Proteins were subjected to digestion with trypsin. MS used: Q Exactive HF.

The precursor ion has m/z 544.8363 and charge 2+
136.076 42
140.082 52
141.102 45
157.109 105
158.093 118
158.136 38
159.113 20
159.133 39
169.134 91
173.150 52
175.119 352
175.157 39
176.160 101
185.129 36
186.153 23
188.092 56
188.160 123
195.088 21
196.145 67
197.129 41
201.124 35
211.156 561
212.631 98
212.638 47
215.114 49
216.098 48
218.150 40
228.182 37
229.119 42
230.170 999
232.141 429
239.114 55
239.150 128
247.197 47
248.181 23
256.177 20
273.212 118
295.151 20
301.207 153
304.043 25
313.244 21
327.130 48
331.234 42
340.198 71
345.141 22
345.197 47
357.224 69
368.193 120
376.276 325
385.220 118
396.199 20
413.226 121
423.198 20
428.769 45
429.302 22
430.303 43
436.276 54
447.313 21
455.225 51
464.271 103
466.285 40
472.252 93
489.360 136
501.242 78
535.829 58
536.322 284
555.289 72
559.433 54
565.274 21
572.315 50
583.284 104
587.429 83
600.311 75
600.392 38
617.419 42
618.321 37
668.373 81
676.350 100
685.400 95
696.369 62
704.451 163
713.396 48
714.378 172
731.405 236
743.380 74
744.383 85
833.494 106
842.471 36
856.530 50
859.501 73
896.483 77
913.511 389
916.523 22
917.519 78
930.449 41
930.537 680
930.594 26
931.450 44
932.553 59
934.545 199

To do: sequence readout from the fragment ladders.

With m/z 544.8363 and charge 2+, the precursor has a neutral mass of 1087.658 Da.

Reading the y ions from the C-terminus, with water plus a proton (19.018) as the start:
y1 376.276: +357.258 = K(+229.16)
y2 489.360: +113.084 = L/I
y3 617.419: +128.059 = Q
y4 704.451: +87.032 = S
y5 833.494: +129.043 = E
From the final y ion to the whole peptide (MH+): 255.17 = perhaps R + V (order unknown)

Series: b; read from: N-terminus; start: a proton (1.007):
b2 256.177: +255.170 = perhaps R + V (order unknown)
b3 385.220: +129.043 = E
b4 472.252: +87.032 = S
b5 600.311: +128.059 = Q
b6 713.396: +113.085 = L/I
The whole peptide (MH+ - H2O) lies 357.26 above the last b ion, matching K(+229.16)

The steps fix {255.170}ESQLK[+229.1629], where a mass stands for residues that they leave open. Any L could be I.

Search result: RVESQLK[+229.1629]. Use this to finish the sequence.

- RV: calculated 255.170, observed 255.170
The peptide's calculated mass is 1087.655 Da.

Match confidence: 0.99
Labelled peaks:
m/z 230.170: cleaved tag
m/z 376.276: y1
m/z 536.322: prec-NH3++
m/z 704.451: y4
m/z 489.360: y2
m/z 239.150: b2-NH3
m/z 368.193: b3-NH3
m/z 385.220: b3
m/z 833.494: y5
m/z 583.284: b5-NH3
m/z 685.400: a6
m/z 472.252: b4
m/z 600.311: b5
m/z 357.224: a3
m/z 696.369: b6-NH3
m/z 535.829: prec-H2O++
m/z 455.225: b4-NH3
m/z 572.315: a5
m/z 713.396: b6
m/z 327.130: int. ESQ-H2O
m/z 617.419: y3
m/z 600.392: y3-NH3
m/z 228.182: a2
m/z 345.141: int. ESQ
m/z 256.177: b2